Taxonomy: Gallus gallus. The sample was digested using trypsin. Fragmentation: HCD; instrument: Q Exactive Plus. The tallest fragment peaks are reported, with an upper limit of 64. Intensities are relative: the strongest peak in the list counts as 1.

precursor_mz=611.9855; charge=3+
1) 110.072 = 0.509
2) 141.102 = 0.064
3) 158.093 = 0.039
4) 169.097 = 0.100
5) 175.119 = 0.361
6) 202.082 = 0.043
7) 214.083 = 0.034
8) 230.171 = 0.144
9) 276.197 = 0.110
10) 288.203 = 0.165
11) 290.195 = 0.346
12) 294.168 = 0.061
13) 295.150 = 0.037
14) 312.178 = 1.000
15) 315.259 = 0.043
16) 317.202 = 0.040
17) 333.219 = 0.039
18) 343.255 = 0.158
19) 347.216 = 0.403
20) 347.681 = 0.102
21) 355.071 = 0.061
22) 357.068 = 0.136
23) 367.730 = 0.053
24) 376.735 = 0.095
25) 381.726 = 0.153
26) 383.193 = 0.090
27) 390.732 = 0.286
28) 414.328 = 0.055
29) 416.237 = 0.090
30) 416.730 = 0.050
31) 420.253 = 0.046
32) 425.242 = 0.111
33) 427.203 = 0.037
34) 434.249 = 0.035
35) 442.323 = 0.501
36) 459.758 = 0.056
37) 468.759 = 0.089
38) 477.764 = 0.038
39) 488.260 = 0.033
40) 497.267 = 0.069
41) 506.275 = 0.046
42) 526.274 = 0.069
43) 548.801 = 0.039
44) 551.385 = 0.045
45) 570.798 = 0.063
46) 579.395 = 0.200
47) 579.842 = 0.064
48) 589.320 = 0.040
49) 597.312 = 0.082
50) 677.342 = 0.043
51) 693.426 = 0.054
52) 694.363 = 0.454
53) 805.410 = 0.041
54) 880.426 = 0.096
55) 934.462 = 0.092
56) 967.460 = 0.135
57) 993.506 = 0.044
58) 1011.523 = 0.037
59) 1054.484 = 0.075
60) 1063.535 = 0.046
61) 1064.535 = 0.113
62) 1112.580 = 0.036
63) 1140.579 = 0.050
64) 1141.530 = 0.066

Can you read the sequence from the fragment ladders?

The precursor appears at m/z 611.9855 with charge 3+; its neutral mass is 1832.935 Da.

y series, reading in from the C-terminus, initial value water plus a proton (19.018):
y1 175.119: +156.101 = R
y2 312.178: +137.059 = H
y3 427.203: +115.025 = D
y4 526.274: +99.071 = V
y5 597.312: +71.038 = A
y6 694.363: +97.051 = P
y 880.426: +186.063 = a gap that may be W, or A + D, or E + G (this step gives no order)
y 967.460: +87.034 = S
y 1054.484: +87.024 = S
y 1141.530: +87.046 = S
From the end of the y ladder to the whole peptide (MH+): 692.41 = a gap, left open

Starting from a proton (1.007), the b series reads from the N-terminus:
b1 343.255: +342.248 = L/I with the terminal +229.16
b2 442.323: +99.068 = V
b4 693.426: +251.103 = a gap that may be H + N (this step gives no order)
b 1140.579: +447.153 = a gap, left open

These steps get as far as (+229.16)-LV[251.103 Da]SSS[186.063 Da]PAVDHR, leaving the gaps open. Each L may be isoleucine.

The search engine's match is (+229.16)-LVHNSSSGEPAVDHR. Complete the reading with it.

251.103 = HN (calculated 251.102)
186.063 = GE (calculated 186.064)
Calculated mass 1832.933 Da; observed 1832.935 Da.

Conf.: 0.99
Peaks accounted for: 110.072: Imm-H | 141.102: int PA-CO | 158.093: y1-NH3 | 169.097: int PA | 175.119: y1 | 202.082: int NS | 230.171: cleaved tag | 290.195: b3²⁺ | 294.168: y2-H2O | 295.150: y2-NH3 | 312.178: y2 | 315.259: a1 | 343.255: b1 | 347.216: b4²⁺ | 381.726: b5-H2O²⁺ | 383.193: int PAVD | 390.732: b5²⁺ | 414.328: a2 | 425.242: b6-H2O²⁺ | 427.203: y3 | 434.249: b6²⁺ | 442.323: b2 | 468.759: b7-H2O²⁺ | 477.764: b7²⁺ | 497.267: b8-H2O²⁺ | 506.275: b8²⁺ | 526.274: y4 | 551.385: a3 | 570.798: b9²⁺ | 597.312: y5 | 677.342: y6-NH3 | 693.426: b4 | 694.363: y6 | 880.426: y8 | 967.460: y9 | 1054.484: y10 | 1140.579: b9 | 1141.530: y11